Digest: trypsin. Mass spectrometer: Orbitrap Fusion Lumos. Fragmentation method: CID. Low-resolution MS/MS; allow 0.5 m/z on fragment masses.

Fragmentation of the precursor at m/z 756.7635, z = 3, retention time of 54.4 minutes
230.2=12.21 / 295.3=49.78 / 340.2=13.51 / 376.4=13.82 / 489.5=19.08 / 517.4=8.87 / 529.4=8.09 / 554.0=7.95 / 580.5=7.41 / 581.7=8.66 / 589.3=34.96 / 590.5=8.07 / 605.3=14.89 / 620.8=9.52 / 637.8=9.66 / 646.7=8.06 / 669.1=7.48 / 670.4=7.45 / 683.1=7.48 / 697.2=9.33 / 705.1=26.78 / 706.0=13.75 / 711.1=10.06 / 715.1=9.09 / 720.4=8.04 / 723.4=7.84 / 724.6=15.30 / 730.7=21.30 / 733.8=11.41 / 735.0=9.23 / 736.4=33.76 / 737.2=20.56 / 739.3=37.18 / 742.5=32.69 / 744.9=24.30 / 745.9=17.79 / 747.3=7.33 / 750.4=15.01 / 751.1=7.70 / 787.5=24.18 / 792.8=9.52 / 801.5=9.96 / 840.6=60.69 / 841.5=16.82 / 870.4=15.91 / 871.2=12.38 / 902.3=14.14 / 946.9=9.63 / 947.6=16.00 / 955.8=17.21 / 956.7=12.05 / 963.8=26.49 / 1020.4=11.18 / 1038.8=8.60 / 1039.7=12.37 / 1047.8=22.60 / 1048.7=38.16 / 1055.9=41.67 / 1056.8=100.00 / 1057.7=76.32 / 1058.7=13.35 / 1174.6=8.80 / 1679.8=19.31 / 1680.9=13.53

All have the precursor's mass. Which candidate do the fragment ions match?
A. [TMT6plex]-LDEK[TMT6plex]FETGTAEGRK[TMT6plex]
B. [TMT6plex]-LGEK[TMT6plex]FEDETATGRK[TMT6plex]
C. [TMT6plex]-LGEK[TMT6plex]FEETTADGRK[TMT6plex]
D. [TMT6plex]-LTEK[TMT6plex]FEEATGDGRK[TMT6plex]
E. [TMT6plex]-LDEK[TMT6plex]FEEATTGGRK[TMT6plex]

Candidate C. Matched fragment ions of the b and y series: 10 for A, 12 for B, 16 for C, 7 for D and 12 for E.

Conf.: confident, 99%
Fragment matches: 840.6 = b11²⁺, 295.3 = y3²⁺, 589.3 = y3, 963.8 = y13²⁺, 1679.8 = b11, 489.5 = y7²⁺, 870.4 = y11²⁺, 376.4 = y1, 1680.9 = b11 13C, 946.9 = b13²⁺, 697.2 = b8²⁺, 517.4 = b5²⁺, 529.4 = b3, 590.5 = y3 13C, 646.7 = b7²⁺, 554.0 = y8²⁺, 751.1 = p-H2O³⁺, 683.1 = y10-H2O²⁺, 747.3 = b9²⁺